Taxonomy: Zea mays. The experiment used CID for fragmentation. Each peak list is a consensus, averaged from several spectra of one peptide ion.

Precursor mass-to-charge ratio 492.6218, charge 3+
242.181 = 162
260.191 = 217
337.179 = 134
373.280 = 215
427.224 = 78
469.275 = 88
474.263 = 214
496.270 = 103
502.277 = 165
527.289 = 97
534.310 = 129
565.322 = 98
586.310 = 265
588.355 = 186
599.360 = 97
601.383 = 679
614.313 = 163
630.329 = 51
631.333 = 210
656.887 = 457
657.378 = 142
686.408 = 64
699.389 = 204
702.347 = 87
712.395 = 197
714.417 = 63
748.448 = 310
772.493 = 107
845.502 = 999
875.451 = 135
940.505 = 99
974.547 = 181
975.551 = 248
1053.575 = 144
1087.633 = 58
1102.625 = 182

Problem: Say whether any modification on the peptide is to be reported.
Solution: The answer is no.

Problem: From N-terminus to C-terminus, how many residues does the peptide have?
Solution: Its length is 12 residues.

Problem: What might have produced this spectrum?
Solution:
1. YPLKEPFVELLK (0.99)

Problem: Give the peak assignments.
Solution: 242.181 is y(2)-H2O | 260.191 is y(2) | 373.280 is y(3) | 565.322 is internal PLKEP | 586.310 is internal PFVEL | 599.360 is y(10)-H2O 2+ | 601.383 is y(5) | 614.313 is b(5)-NH3 | 631.333 is b(5) | 656.887 is y(11) 2+ | 657.378 is y(11) 2+ iso1 | 699.389 is internal PFVELL | 712.395 is internal PLKEPF | 748.448 is y(6) | 845.502 is y(7) | 875.451 is b(7) | 1102.625 is y(9)

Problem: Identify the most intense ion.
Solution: The ion observed at m/z 845.502 is y(7). It represents the last 7 residues (PFVELLK), charge 1+.

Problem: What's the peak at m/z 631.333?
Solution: m/z 631.333, ion b(5), the first 5 residues (YPLKE), charge 1+.